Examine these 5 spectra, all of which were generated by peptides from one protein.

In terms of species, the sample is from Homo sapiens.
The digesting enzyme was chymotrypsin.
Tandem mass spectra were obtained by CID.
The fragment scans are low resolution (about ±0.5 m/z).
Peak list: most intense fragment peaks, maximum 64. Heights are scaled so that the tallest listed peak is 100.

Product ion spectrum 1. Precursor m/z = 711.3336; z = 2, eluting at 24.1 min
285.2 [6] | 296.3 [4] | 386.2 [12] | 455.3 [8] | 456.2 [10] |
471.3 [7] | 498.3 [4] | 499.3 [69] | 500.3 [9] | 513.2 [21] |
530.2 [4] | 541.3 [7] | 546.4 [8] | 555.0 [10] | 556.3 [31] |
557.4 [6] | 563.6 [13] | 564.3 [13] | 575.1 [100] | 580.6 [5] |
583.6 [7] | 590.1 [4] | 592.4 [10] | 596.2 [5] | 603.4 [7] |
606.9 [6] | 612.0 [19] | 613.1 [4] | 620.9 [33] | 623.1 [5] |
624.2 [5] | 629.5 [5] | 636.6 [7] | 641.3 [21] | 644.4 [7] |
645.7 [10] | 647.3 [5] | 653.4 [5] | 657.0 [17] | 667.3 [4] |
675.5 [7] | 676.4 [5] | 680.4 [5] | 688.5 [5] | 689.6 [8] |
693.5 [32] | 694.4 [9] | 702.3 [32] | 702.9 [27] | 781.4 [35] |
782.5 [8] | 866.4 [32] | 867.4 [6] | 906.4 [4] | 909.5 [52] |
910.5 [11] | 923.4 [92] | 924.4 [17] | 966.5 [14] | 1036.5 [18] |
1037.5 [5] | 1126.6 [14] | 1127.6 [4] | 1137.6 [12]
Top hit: RQTLGPQQGC(+57.02)GGY
Confidence in the match: 0.99
Fragment matches: y9 923.4, b4 499.3, b8 909.5, b7 781.4, b12 2+ 620.9, y8 866.4, p-H2O 2+ 702.3, b5 556.3, y5 513.2, y6 641.3, y10 1036.5, y9 M+1 924.4, b10 1126.6, b9 966.5, b3 386.2, y11 1137.6, b8 M+1 910.5, y4 456.2, b11 2+ 592.4, b4 M+1 500.3, b8 2+ 455.3, b7 M+1 782.5, a4 471.3, b2 285.2, y8 M+1 867.4, b5 M+1 557.4, y10 M+1 1037.5, b6 653.4, y3 296.3, y9-NH3 906.4, b10 M+1 1127.6

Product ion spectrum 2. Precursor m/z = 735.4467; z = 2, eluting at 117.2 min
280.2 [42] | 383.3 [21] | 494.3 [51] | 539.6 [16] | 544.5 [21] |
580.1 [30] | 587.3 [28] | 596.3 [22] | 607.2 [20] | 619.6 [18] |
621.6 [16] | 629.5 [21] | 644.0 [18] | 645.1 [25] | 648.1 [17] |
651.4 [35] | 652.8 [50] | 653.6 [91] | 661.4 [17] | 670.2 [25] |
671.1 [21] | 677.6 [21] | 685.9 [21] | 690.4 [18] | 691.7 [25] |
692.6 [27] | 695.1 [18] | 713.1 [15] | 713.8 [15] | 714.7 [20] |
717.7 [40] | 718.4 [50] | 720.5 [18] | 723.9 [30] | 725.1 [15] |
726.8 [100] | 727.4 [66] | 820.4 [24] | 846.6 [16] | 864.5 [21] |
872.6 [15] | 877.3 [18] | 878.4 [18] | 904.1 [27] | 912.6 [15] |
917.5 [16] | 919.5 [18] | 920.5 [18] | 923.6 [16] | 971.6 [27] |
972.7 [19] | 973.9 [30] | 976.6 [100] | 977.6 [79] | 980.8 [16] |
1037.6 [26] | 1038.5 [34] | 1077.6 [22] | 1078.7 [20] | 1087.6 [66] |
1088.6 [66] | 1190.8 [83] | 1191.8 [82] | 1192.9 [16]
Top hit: VLVAPAGRLVTINF
Confidence in the match: 0.99
Fragment matches: b10 976.6, p-H2O 2+ 726.8, b12 1190.8, b10 M+1 977.6, y10 1087.6, y4 494.3, y2 280.2, y11 2+ 580.1, b11 1077.6, y10 2+ 544.5, b4 383.3, y12 2+ 629.5, y13 2+ 685.9, y8 919.5

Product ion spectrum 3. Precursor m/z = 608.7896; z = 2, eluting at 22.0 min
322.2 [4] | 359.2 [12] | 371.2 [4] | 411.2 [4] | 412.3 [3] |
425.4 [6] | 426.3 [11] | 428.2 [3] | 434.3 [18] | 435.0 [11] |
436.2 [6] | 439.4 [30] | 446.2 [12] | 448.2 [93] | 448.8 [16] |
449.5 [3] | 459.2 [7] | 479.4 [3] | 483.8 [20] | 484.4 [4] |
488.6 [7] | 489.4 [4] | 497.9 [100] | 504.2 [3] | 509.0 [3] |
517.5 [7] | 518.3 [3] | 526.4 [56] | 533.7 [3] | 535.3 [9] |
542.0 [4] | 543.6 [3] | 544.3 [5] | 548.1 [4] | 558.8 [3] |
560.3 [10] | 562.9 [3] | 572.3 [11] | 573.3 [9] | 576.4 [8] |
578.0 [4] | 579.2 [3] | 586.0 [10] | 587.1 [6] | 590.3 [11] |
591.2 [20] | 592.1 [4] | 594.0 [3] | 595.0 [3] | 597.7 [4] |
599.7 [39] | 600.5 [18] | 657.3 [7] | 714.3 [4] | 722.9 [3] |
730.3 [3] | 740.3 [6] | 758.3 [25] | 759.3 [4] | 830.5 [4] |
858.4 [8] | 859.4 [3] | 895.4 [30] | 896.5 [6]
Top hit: RSDNSPTHVGF
Confidence in the match: 0.95
Fragment matches: b9 2+ 497.9, b8 2+ 448.2, b10 2+ 526.4, p-H2O 2+ 599.7, b8 895.4, b7 758.3, b3 359.2, y5 or b5 560.3, y8 858.4, y4 459.2, b7-H2O 740.3, b8 M+1 896.5, b7 M+1 759.3, y3 322.2, a7 730.3, y8 M+1 859.4

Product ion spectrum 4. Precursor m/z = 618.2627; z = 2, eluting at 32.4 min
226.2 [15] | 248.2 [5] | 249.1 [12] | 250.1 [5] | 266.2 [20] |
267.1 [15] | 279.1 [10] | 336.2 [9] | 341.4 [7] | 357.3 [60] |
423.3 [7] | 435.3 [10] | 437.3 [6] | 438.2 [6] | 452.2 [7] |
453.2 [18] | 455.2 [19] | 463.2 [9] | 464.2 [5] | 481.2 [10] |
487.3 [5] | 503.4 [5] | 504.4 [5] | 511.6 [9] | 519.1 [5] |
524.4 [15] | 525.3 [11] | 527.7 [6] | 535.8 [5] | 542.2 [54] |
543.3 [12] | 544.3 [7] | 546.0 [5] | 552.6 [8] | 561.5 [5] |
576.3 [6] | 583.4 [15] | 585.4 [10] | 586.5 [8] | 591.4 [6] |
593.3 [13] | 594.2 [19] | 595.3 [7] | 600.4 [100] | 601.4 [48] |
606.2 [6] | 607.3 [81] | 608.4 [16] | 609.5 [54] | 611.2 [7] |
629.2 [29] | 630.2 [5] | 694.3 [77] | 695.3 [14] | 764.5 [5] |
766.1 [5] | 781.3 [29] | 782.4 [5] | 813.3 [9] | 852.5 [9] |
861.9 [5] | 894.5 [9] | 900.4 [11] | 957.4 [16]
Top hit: DGPNASSPSSGPY
Confidence in the match: 0.99
Fragment matches: y6 607.3, y7 694.3, b6 542.2, p-H2O 2+ 609.5, y8 781.3, b7 629.2, b5 455.2, b11 957.4, y6 M+1 608.4, y7 M+1 695.3, b6 M+1 543.3, b10 900.4, y2 279.1, y9 852.5, b9 813.3, y3 336.2, y4 423.3, b7-H2O 611.2, b5-H2O 437.3, b7 M+1 630.2, y8 M+1 782.4

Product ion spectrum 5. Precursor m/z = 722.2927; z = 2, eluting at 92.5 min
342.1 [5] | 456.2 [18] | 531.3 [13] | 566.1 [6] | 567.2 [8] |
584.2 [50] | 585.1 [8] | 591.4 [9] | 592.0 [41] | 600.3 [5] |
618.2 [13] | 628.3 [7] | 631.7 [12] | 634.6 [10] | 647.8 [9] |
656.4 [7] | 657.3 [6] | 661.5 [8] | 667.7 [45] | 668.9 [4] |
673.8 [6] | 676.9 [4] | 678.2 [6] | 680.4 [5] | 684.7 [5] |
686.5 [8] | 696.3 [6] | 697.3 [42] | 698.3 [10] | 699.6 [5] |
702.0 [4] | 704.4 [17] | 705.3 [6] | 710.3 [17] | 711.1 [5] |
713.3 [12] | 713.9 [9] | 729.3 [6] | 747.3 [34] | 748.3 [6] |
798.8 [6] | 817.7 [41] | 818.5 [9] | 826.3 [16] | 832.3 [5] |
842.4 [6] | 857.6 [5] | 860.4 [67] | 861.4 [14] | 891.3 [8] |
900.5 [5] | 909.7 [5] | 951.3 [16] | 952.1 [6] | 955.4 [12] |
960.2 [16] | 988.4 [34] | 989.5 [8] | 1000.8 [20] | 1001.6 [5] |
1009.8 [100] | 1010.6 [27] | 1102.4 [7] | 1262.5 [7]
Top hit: EMDIEEIQNC(+57.02)Y
Confidence in the match: 0.99
Fragment matches: b7 860.4, y4 584.2, y5 697.3, b8 988.4, b6 747.3, y3 456.2, y6 826.3, b7 M+1 861.4, b5 618.2, p-H2O 2+ 713.3, y7 955.4, y5 M+1 698.3, y4-NH3 567.2, b8 M+1 989.5, y4 M+1 585.1, b10 1262.5, b9 1102.4, y4-H2O 566.1, b6 M+1 748.3, b6-H2O 729.3, b7-H2O 842.4, b5-H2O 600.3, y2 342.1

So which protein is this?
Cubilin (CUBN, O60494).